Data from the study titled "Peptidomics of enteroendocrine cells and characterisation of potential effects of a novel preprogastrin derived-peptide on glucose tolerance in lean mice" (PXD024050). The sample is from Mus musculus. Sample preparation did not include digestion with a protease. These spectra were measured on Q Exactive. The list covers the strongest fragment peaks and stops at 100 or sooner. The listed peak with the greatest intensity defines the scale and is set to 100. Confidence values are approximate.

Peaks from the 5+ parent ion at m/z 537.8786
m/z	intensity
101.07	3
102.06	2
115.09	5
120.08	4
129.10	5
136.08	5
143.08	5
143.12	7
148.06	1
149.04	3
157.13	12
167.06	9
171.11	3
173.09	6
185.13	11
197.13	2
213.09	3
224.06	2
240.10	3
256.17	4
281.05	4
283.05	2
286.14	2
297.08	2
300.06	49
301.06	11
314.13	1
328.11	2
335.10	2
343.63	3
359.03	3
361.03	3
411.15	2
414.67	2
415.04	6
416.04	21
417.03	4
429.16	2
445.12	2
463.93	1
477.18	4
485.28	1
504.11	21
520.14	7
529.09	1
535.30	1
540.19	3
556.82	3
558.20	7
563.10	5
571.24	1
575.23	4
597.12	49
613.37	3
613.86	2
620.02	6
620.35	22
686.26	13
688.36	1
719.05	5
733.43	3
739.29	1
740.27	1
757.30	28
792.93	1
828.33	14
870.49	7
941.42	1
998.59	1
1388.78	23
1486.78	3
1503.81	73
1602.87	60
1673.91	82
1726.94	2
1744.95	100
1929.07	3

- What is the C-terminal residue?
  Lysine, written K.

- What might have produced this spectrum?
  DPDTEQAALAAVDYINKHLPRGYK, probability 95%

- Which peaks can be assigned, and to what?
  1744.95 = y15 | 1673.91 = y14 | 1503.81 = y12 | 1602.87 = y13 | 757.30 = b7 | 1388.78 = y11 | 620.35 = y5 | 828.33 = b8 | 686.26 = b6 | 157.13 = int AL-CO | 185.13 = int AL | 143.12 = int AV-CO | 870.49 = y7 | 558.20 = b5 | 620.02 = y16+++ | 143.08 = int AA | 115.09 = int AA-CO | 136.08 = imm. Y | 129.10 = y1-H2O | 256.17 = int AAL | 613.37 = y10++ | 101.07 = imm. Q | 1929.07 = y17 | 1486.78 = y12-NH3 | 556.82 = y9++ | 733.43 = y6 | 171.11 = int AV | 213.09 = b2 | 540.19 = b5-H2O | 429.16 = b4 | 1726.94 = y15-H2O | 286.14 = int AVD | 328.11 = b3 | 411.15 = b4-H2O | 102.06 = imm. E | 571.24 = int PDTEQ | 314.13 = int PDT | 998.59 = y8 | 941.42 = b9 | 739.29 = b7-H2O | 792.93 = y13-H2O++ | 740.27 = b7-NH3

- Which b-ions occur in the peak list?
  b2, b3, b4, b5, b6, b7, b8 and b9.

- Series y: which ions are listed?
  y5, y6, y7, y8, y9, y10, y11, y12, y13, y14, y15, y16 and y17.

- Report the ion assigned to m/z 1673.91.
  At m/z 1673.91: y14, corresponding to the last 14 residues (AVDYINKHLPRGYK), charge 1+.